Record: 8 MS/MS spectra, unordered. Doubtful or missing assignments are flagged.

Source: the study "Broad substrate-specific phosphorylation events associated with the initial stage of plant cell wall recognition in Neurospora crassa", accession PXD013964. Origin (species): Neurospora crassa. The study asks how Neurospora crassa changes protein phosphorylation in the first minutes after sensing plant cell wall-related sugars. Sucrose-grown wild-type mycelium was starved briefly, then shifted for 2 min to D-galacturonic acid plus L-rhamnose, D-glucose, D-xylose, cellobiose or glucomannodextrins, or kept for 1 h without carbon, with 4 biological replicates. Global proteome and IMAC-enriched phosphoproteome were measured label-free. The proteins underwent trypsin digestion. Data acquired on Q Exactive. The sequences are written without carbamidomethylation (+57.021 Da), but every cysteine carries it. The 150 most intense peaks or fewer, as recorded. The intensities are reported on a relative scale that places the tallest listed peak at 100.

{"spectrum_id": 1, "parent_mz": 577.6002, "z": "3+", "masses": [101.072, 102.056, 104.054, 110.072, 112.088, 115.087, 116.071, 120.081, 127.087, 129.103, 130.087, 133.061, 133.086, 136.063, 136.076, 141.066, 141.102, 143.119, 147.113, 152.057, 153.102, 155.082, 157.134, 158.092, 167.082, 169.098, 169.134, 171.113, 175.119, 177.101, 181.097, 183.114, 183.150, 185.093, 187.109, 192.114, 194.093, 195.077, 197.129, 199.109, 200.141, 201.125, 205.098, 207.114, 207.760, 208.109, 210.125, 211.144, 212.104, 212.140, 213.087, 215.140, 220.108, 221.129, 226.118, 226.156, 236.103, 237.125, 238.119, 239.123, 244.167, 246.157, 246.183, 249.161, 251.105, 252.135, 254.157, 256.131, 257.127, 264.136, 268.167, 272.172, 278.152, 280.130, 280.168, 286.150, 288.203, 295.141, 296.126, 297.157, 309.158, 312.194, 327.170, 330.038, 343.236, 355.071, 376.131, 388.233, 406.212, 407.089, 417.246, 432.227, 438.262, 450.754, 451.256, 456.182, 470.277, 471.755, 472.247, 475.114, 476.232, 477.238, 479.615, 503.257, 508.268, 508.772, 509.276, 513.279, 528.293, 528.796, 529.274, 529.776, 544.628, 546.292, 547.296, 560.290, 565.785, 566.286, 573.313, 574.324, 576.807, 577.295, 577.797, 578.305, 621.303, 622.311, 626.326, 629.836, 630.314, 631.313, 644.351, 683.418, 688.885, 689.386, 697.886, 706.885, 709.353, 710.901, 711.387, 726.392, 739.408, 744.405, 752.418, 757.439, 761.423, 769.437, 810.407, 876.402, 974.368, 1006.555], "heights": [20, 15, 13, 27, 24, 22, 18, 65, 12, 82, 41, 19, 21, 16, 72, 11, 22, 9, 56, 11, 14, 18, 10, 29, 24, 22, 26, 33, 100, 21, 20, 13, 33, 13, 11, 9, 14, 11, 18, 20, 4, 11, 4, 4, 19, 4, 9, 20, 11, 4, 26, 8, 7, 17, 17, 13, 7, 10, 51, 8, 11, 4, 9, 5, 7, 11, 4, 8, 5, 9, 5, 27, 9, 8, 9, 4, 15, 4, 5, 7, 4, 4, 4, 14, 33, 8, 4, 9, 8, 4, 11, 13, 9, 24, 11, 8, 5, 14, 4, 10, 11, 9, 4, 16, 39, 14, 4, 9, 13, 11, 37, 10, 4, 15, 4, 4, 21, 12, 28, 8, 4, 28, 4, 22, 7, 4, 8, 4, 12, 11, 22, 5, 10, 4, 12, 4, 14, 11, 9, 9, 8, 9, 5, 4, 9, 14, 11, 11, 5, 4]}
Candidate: SRSYST[Phospho]PDIAGQAAAR (35%); else SRSYS[Phospho]TPDIAGQAAAR (20%); else S[Phospho]RSYSTPDIAGQAAAR (15%); else SRSY[Phospho]STPDIAGQAAAR (10%)
Peaks accounted for for the leading candidate: 101.072 -> imm Q, 112.088 -> imm R-NH3, 136.076 -> imm Y, 158.092 -> y1-NH3, 175.119 -> y1, 246.157 -> y2, 388.233 -> y4, 476.232 -> b4-H2O, 573.313 -> y6, 644.351 -> y7, 757.439 -> y8, 876.402 -> b8-H3PO4, 974.368 -> b8

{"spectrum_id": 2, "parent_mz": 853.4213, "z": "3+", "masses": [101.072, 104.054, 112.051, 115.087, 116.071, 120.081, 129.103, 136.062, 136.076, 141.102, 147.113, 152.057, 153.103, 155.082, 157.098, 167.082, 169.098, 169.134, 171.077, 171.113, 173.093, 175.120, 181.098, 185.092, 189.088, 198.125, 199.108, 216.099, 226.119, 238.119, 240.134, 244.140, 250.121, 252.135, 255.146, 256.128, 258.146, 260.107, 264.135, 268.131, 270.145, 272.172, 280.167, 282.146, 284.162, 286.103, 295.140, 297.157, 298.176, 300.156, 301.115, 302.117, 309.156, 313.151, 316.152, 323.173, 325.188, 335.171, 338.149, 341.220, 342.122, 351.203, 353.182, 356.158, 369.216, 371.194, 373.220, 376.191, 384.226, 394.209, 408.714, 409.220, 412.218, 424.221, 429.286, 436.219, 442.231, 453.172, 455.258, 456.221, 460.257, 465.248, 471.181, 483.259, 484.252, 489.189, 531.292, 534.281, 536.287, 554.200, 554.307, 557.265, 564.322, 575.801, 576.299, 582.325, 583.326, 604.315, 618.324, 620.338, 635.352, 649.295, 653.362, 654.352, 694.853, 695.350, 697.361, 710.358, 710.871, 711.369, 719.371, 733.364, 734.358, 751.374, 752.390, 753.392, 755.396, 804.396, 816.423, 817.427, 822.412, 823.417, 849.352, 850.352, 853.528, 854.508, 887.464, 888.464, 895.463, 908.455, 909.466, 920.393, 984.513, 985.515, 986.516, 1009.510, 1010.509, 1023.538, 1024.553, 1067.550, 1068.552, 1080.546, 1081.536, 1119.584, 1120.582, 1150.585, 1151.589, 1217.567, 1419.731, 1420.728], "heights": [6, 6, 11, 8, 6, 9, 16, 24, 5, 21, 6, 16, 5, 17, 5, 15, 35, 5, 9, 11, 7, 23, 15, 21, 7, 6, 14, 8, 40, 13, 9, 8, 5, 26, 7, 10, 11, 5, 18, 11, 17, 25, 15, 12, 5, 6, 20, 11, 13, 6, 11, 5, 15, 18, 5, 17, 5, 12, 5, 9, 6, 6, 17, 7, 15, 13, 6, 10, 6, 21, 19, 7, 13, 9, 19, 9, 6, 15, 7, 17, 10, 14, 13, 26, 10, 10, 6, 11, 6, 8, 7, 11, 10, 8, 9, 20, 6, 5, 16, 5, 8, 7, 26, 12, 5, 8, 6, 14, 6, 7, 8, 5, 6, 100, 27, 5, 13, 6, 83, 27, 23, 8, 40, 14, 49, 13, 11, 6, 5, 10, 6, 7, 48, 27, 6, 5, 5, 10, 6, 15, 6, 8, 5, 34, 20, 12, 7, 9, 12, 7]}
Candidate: PGASVAVAPTTAPATTT[Phospho]PAPTSASTPR (95%)
Molecular formula: C106H177N30O41P; Protein match: C2H2 finger domain-containing protein (NCU06503, U9W2T4)
Peaks accounted for: 155.082 -> b2, 175.120 -> y1, 198.125 -> a3, 216.099 -> int. GAS, 226.119 -> b3, 240.134 -> int. APA, 252.135 -> int. APT-H2O, 255.146 -> y2-NH3, 258.146 -> int. ASV, 270.145 -> int. APT, 272.172 -> y2, 282.146 -> int. PTT-H2O, 295.140 -> b4-H2O, 300.156 -> int. PTT, 313.151 -> b4, 341.220 -> int. VAVA, 369.216 -> int. VAPT, 371.194 -> int. APTT, 373.220 -> y3, 384.226 -> a5, 394.209 -> b5-H2O, 408.714 -> y8++, 412.218 -> b5, 460.257 -> y4, 465.248 -> b6-H2O, 483.259 -> b6, 484.252 -> y10-NH3++, 531.292 -> y5, 534.281 -> y11-H3PO4++, 564.322 -> b7-H2O, 582.325 -> b7, 583.326 -> b7 13C, 618.324 -> y6, 635.352 -> b8-H2O, 653.362 -> b8, 719.371 -> y7, 816.423 -> y8, 817.427 -> y8 13C, 887.464 -> y9, 888.464 -> y9 13C, 984.513 -> y10, 985.515 -> y10 13C, 986.516 -> y10 13C2, 1023.538 -> b12, 1067.550 -> y11-H3PO4, 1068.552 -> y11-H3PO4 13C

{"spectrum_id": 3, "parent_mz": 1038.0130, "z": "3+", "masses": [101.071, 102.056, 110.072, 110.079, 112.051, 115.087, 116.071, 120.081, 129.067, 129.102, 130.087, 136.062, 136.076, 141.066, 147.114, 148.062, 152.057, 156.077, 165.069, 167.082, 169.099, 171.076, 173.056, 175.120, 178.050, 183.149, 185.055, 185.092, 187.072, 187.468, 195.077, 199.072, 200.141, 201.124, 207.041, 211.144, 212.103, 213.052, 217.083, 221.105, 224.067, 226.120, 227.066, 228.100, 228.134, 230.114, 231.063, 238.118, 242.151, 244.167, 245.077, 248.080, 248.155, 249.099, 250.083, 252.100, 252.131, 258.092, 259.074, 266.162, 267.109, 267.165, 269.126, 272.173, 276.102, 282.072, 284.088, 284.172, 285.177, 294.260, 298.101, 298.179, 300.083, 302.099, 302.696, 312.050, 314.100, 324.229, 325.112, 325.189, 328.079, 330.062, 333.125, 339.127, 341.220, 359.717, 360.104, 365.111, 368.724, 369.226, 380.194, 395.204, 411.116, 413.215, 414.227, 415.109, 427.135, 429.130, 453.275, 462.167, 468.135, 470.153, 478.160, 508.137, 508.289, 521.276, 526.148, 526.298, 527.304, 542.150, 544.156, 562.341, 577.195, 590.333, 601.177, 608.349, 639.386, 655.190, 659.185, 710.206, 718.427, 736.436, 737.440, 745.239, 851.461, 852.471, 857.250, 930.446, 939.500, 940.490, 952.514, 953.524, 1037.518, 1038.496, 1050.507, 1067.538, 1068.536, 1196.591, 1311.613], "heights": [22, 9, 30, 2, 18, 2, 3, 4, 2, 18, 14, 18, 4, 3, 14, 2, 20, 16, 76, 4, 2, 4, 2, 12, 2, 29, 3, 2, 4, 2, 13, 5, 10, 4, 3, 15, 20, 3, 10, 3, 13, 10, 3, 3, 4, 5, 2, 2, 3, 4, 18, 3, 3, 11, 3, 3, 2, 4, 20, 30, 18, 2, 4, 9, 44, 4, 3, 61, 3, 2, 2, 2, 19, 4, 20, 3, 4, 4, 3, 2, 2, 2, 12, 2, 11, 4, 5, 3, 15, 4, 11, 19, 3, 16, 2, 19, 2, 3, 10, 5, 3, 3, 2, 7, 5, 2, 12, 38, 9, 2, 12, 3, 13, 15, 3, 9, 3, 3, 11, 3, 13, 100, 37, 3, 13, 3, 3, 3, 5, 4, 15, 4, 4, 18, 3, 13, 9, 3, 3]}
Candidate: M[Oxidation]QGEDGEDS[Phospho]DDEDS[Phospho]DDEDTDPILEHK (99%)
Molecular formula: C114H172N30O66P2S; Protein match: Glutamate-rich WD repeat-containing protein 1 (NCU09521, Q7S1P4)
Peaks accounted for: 101.071 -> imm Q, 102.056 -> imm E, 110.072 -> imm H, 129.102 -> y1-H2O, 130.087 -> y1-NH3, 147.114 -> y1, 173.056 -> int. DG, 183.149 -> int. PI-CO, 187.072 -> int. GE, 199.072 -> int. DT-H2O, 211.144 -> int. PI, 212.103 -> b2-CH4SO, 217.083 -> int. DT, 227.066 -> int. ED-H2O, 231.063 -> int. DD, 245.077 -> int. ED, 249.099 -> int. EH-H2O, 258.092 -> b2-H2O, 259.074 -> b2-NH3, 266.162 -> y2-H2O, 267.109 -> int. EH, 267.165 -> y2-H2O 13C, 269.126 -> b3-CH4SO, 276.102 -> b2, 284.088 -> int. GED-H2O, 284.172 -> y2, 285.177 -> y2 13C, 302.099 -> int. GED, 324.229 -> int. PIL, 333.125 -> b3, 359.717 -> y6-H2O++, 360.104 -> int. DDE, 368.724 -> y6++, 369.226 -> y6++ 13C, 380.194 -> int. LEH, 395.204 -> y3-H2O, 413.215 -> y3, 453.275 -> int. PILE, 462.167 -> b4, 508.289 -> y4-H2O, 526.298 -> y4, 527.304 -> y4 13C, 577.195 -> b5, 590.333 -> int. PILEH, 639.386 -> y5, 718.427 -> y6-H2O, 736.436 -> y6, 737.440 -> y6 13C, 745.239 -> b7-H2O, 851.461 -> y7, 852.471 -> y7 13C, 952.514 -> y8, 953.524 -> y8 13C, 1050.507 -> y9-NH3, 1067.538 -> y9, 1068.536 -> y9 13C, 1196.591 -> y10, 1311.613 -> y11

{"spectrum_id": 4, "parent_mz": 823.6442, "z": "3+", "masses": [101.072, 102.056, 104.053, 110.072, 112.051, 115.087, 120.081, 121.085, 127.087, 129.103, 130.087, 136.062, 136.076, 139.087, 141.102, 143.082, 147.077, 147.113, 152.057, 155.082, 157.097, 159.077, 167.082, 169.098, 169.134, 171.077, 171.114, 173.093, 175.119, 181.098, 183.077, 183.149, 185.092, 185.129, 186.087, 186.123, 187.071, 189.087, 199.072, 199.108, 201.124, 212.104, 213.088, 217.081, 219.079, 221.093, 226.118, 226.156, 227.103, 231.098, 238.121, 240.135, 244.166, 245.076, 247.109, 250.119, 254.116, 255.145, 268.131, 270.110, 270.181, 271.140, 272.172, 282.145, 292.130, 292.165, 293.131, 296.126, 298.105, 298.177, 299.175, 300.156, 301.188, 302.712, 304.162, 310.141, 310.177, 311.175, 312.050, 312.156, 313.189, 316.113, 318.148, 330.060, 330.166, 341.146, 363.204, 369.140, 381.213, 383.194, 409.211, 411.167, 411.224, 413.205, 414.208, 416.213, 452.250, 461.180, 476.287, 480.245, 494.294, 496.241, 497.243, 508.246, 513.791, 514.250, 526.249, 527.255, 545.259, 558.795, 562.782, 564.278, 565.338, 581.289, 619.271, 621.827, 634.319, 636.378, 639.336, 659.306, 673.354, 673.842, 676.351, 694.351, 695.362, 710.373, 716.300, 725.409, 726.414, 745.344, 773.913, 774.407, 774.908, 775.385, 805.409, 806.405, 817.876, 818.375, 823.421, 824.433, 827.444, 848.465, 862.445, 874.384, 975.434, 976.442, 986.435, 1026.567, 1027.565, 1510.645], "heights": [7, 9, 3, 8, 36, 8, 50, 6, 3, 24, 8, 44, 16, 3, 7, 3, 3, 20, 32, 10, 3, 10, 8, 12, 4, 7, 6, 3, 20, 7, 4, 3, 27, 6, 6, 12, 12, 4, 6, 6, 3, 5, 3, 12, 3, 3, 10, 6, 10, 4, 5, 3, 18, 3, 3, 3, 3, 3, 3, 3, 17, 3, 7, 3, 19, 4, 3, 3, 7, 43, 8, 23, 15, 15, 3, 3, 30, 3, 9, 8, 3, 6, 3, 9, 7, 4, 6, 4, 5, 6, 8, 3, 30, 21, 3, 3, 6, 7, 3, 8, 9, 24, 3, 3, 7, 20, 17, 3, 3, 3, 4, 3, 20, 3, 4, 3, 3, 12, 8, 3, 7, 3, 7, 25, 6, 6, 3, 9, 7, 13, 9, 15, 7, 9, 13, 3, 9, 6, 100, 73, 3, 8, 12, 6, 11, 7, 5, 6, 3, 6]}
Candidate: EADAMS[Phospho]IADTDM[Oxidation]M[Oxidation]TEAEEDGPK (35%); else EADAM[Oxidation]S[Phospho]IADTDMM[Oxidation]TEAEEDGPK (35%); else EADAM[Oxidation]S[Phospho]IADTDM[Oxidation]MTEAEEDGPK (15%)
Protein match: 60S ribosomal export protein NMD3 (NCU08663, Q7S8P0)
Peaks accounted for for the leading candidate: 102.056 -> a1, 104.053 -> imm M, 129.103 -> y1-H2O, 130.087 -> y1-NH3, 147.113 -> y1, 173.093 -> a2, 183.077 -> b2-H2O, 226.156 -> y2-H2O, 244.166 -> y2, 298.105 -> b3-H2O, 301.188 -> y3, 316.113 -> b3, 369.140 -> b4-H2O, 416.213 -> y4, 545.259 -> y5, 745.344 -> y7, 874.384 -> y8, 975.434 -> y9, 976.442 -> y9 13C

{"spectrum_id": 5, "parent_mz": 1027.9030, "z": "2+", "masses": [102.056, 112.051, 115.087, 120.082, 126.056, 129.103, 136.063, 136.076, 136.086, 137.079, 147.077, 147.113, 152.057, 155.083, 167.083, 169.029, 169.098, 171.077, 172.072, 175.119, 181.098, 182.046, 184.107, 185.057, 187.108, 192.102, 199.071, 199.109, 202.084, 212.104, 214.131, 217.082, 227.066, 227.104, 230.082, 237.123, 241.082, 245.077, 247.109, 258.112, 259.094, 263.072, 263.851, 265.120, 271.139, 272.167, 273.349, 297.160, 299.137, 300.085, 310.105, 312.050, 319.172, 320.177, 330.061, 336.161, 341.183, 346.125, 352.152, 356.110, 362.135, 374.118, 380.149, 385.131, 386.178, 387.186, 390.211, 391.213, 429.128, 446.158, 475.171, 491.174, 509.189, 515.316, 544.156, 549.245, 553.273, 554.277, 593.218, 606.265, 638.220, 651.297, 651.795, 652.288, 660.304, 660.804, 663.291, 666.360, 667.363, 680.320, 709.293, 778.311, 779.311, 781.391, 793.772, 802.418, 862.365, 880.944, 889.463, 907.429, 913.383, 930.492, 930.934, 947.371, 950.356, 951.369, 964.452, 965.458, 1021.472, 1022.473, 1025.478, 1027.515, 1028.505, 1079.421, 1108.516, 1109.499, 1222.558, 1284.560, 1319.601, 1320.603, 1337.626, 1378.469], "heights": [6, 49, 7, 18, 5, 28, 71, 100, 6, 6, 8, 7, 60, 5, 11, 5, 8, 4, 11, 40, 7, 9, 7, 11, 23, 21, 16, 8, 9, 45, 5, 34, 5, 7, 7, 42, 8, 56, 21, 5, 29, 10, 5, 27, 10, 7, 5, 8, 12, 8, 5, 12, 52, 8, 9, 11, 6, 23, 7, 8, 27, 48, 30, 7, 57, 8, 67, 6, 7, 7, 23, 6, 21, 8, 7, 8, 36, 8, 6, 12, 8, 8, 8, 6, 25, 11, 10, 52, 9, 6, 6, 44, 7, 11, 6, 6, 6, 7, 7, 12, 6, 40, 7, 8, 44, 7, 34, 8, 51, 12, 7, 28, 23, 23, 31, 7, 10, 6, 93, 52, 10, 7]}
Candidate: YTDEEPNSGGGS[Phospho]DLYAGSR (99%)
Molecular formula: C81H120N23O38P; Protein match: DUF221 domain-containing protein (NCU00789, Q7SFU1)
Peaks accounted for: 102.056 -> imm E, 136.076 -> imm Y, 137.079 -> imm Y 13C, 172.072 -> int. GGG, 175.119 -> y1, 184.107 -> int. PN-CO, 199.071 -> int. TD-H2O, 199.109 -> int. EP-CO, 202.084 -> int. NS, 212.104 -> int. PN, 217.082 -> int. TD, 227.066 -> int. DE-H2O, 227.104 -> int. EP, 237.123 -> a2, 241.082 -> int. EE-H2O, 245.077 -> int. DE, 247.109 -> b2-H2O, 259.094 -> int. EE, 265.120 -> b2, 299.137 -> int. PNS, 319.172 -> y3, 320.177 -> y3 13C, 346.125 -> int. TDE, 352.152 -> a3, 356.110 -> int. DEE-H2O, 362.135 -> b3-H2O, 374.118 -> int. DEE, 380.149 -> b3, 390.211 -> y4, 391.213 -> y4 13C, 475.171 -> int. TDEE, 491.174 -> b4-H2O, 509.189 -> b4, 553.273 -> y5, 554.277 -> y5 13C, 638.220 -> b5, 660.304 -> y14-H3PO4++, 660.804 -> y14-H3PO4++ 13C, 666.360 -> y6, 667.363 -> y6 13C, 709.293 -> y14++, 781.391 -> y7, 907.429 -> y9-H3PO4, 964.452 -> y10-H3PO4, 965.458 -> y10-H3PO4 13C, 1021.472 -> y11-H3PO4, 1022.473 -> y11-H3PO4 13C, 1108.516 -> y12-H3PO4, 1222.558 -> y13-H3PO4, 1319.601 -> y14-H3PO4, 1320.603 -> y14-H3PO4 13C

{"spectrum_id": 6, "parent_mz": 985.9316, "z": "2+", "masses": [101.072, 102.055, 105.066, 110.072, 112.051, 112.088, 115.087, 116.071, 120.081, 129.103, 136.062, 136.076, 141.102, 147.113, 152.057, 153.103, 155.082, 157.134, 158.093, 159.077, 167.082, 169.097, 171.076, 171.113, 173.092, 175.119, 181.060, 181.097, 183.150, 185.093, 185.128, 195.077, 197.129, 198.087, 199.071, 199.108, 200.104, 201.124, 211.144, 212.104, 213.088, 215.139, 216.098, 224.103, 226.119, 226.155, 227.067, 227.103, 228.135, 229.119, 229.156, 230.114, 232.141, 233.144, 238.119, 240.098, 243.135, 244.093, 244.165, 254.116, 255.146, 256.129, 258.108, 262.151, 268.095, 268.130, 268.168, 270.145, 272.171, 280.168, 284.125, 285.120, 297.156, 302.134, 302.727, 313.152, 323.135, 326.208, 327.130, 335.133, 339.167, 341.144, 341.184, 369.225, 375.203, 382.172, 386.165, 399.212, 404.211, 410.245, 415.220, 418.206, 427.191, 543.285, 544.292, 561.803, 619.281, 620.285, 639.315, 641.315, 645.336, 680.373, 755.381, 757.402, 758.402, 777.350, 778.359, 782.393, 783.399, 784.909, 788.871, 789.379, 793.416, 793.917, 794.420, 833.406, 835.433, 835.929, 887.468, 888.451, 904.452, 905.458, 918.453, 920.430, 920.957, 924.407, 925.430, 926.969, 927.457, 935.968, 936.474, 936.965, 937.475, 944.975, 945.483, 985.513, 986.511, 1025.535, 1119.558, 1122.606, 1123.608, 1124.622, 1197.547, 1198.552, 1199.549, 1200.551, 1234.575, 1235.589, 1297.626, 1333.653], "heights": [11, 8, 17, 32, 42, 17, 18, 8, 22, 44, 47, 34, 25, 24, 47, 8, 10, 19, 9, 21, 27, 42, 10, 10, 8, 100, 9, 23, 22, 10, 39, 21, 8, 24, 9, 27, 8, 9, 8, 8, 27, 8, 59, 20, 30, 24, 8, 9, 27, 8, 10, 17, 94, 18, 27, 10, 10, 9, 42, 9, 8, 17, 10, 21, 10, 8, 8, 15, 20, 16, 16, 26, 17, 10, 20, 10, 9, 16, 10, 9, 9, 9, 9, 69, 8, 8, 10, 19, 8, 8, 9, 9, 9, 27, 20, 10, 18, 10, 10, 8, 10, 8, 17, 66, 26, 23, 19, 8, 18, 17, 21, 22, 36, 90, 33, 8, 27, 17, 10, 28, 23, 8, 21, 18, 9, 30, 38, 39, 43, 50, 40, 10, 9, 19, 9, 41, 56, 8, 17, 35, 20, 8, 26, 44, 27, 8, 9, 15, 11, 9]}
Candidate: SAS[Phospho]PTNVDNTFPQYPPR (60%); else SASPT[Phospho]NVDNTFPQYPPR (30%); else S[Phospho]ASPTNVDNTFPQYPPR (5%)
Protein match: Palmitoyltransferase erf2 (ptr-2, Q7SFL7)
Peaks accounted for for the leading candidate: 101.072 -> imm Q, 112.088 -> imm R-NH3, 120.081 -> imm F, 136.076 -> imm Y, 158.093 -> y1-NH3, 159.077 -> b2, 175.119 -> y1, 255.146 -> y2-NH3, 272.171 -> y2, 369.225 -> y3, 639.315 -> b7-H3PO4, 757.402 -> y6, 758.402 -> y6 13C, 904.452 -> y7, 905.458 -> y7 13C, 1119.558 -> y9, 1234.575 -> y10, 1333.653 -> y11

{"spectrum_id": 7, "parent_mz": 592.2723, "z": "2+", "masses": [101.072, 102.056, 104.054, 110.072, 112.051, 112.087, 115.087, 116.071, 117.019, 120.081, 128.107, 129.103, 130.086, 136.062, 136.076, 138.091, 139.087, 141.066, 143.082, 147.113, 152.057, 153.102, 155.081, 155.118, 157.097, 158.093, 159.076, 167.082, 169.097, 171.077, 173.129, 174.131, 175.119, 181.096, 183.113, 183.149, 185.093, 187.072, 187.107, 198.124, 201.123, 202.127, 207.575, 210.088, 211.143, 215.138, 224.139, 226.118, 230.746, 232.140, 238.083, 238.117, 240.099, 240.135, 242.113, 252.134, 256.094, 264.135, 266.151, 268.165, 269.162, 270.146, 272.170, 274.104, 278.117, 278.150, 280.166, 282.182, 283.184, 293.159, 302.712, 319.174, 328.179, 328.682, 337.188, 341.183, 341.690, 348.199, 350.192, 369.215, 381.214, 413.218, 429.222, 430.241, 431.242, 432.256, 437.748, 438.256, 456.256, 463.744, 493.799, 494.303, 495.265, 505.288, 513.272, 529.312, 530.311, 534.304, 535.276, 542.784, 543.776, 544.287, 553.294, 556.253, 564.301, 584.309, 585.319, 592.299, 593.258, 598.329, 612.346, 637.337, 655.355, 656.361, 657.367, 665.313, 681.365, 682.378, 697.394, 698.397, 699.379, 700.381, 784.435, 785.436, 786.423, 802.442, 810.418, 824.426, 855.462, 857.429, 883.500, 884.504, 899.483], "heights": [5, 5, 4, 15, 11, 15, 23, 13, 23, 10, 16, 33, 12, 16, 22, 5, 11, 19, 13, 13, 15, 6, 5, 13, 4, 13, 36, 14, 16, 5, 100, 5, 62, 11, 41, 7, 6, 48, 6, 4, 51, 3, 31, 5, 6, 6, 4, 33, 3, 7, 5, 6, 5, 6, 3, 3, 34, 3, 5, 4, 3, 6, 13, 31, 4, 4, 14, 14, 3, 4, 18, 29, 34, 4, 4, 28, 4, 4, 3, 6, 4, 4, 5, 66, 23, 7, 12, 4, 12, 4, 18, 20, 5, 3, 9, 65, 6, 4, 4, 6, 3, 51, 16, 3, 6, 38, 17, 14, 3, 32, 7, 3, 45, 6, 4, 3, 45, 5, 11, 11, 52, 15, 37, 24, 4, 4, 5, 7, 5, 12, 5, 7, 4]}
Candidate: GESITS[Phospho]PISGR (95%)
Molecular formula: C45H79N14O21P; Protein match: IDC1 protein (ham-5, V5IN79)
Peaks accounted for: 102.056 -> imm E, 112.087 -> imm R-NH3, 158.093 -> y1-NH3, 159.076 -> a2, 175.119 -> y1, 187.072 -> b2, 232.140 -> y2, 256.094 -> b3-H2O, 274.104 -> b3, 319.174 -> y3, 350.192 -> y7-H3PO4++, 432.256 -> y4, 529.312 -> y5, 530.311 -> y5 13C, 598.329 -> y6-H3PO4, 699.379 -> y7-H3PO4, 700.381 -> y7-H3PO4 13C, 899.483 -> y9-H3PO4

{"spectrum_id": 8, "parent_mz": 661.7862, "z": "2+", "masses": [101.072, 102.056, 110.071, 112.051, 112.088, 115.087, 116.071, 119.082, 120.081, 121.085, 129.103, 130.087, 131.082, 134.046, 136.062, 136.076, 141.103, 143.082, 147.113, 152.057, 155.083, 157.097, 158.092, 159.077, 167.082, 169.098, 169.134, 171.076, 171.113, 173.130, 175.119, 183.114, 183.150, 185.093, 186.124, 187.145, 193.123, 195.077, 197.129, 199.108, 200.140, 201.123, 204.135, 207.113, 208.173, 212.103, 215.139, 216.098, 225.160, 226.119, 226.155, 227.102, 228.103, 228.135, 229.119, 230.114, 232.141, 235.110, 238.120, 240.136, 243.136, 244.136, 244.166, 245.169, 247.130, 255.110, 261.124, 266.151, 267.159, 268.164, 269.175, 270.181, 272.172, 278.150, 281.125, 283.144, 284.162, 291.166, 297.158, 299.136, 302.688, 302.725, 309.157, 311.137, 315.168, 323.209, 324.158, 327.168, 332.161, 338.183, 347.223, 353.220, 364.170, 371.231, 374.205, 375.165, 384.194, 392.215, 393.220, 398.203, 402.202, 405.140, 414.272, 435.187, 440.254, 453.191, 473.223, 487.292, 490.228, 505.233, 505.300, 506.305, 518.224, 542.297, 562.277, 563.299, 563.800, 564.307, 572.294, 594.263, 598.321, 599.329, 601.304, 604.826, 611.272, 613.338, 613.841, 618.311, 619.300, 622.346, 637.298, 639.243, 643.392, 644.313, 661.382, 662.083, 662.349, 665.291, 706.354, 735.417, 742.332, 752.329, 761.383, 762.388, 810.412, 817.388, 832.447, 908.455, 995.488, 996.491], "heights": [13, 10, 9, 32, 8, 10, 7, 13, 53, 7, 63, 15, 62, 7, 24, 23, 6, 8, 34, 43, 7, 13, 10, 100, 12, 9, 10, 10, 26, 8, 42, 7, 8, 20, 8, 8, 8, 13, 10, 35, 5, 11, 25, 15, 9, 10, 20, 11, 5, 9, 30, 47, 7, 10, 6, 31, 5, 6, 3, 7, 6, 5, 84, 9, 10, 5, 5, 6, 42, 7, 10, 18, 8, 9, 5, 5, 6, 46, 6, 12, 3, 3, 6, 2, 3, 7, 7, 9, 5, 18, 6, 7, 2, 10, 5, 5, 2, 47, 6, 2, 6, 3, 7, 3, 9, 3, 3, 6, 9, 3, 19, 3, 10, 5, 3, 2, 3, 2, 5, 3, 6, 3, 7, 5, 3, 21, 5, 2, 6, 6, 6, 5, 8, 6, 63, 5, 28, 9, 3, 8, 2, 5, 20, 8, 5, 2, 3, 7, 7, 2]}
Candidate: SAASFYS[Phospho]DGIPK (98%)
Molecular formula: C56H84N13O22P; Protein match: Leucine-rich repeat-containing protein 40 (NCU05545, Q7S718)
Peaks accounted for: 120.081 -> imm F, 121.085 -> imm F 13C, 129.103 -> y1-H2O, 130.087 -> y1-NH3, 131.082 -> a2, 136.076 -> imm Y, 147.113 -> y1, 159.077 -> b2, 212.103 -> b3-H2O, 226.155 -> y2-H2O, 230.114 -> b3, 244.166 -> y2, 245.169 -> y2 13C, 268.164 -> int. GIP, 299.136 -> b4-H2O, 414.272 -> y4, 598.321 -> y6-H3PO4, 599.329 -> y6-H3PO4 13C, 761.383 -> y7-H3PO4, 762.388 -> y7-H3PO4 13C, 908.455 -> y8-H3PO4, 995.488 -> y9-H3PO4, 996.491 -> y9-H3PO4 13C